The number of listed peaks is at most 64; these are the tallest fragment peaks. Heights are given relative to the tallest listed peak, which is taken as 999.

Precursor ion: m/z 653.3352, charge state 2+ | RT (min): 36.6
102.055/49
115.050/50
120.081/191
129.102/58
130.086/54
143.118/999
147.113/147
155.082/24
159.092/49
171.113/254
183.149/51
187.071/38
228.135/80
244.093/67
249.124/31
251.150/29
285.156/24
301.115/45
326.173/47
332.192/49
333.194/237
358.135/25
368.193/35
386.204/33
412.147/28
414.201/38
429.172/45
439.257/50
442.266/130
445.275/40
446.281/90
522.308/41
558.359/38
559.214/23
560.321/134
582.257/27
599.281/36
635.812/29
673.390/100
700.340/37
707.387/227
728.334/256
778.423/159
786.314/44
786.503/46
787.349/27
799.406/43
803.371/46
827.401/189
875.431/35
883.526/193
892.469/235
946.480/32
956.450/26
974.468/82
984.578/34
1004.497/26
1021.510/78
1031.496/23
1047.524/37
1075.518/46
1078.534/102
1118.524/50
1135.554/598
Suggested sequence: GIGGENAFNLWK [99%]
Calculated monoisotopic mass: 1304.6513 Da | Precursor mass error: +3.5 ppm | Organism: Cellulophaga lytica | Precursor neutral mass: 1304.656 Da
Annotated peaks:
102.055/49 "immonium E"
115.050/50 "int GG"
120.081/191 "immonium F"
129.102/58 "y1-H2O"
130.086/54 "y1-NH3"
143.118/999 "a2"
147.113/147 "y1"
155.082/24 "none"
159.092/49 "immonium W"
171.113/254 "b2"
183.149/51 "none"
187.071/38 "int GE"
228.135/80 "b3"
244.093/67 "int EN"
249.124/31 "none"
251.150/29 "none"
285.156/24 "b4"
301.115/45 "int GEN"
326.173/47 "none"
332.192/49 "none"
333.194/237 "y2"
358.135/25 "int GGEN"
368.193/35 "none"
386.204/33 "a5"
412.147/28 "none"
414.201/38 "b5"
429.172/45 "none"
439.257/50 "none"
442.266/130 "none"
445.275/40 "none"
446.281/90 "y3"
522.308/41 "none"
558.359/38 "none"
559.214/23 "none"
560.321/134 "y4"
582.257/27 "b7-NH3"
599.281/36 "b7"
635.812/29 "none"
673.390/100 "none"
700.340/37 "none"
707.387/227 "y5"
728.334/256 "b8-H2O"
778.423/159 "y6"
786.314/44 "none"
786.503/46 "none"
787.349/27 "none"
799.406/43 "none"
803.371/46 "none"
827.401/189 "none"
875.431/35 "y7-NH3"
883.526/193 "none"
892.469/235 "y7"
946.480/32 "none"
956.450/26 "b10-NH3"
974.468/82 "none"
984.578/34 "none"
1004.497/26 "y8-NH3"
1021.510/78 "y8"
1031.496/23 "none"
1047.524/37 "none"
1075.518/46 "none"
1078.534/102 "y9"
1118.524/50 "y10-NH3"
1135.554/598 "y10"

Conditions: The study's record names Cellulophaga lytica and Pseudosulfitobacter pseudonitzschiae. Sample conditions: material: cells from agar colonies; medium: RMAR agar (1.2% agar). Enzymatic digestion was performed using trypsin. Which instrument and fragmentation? Orbitrap Exploris 480 and HCD.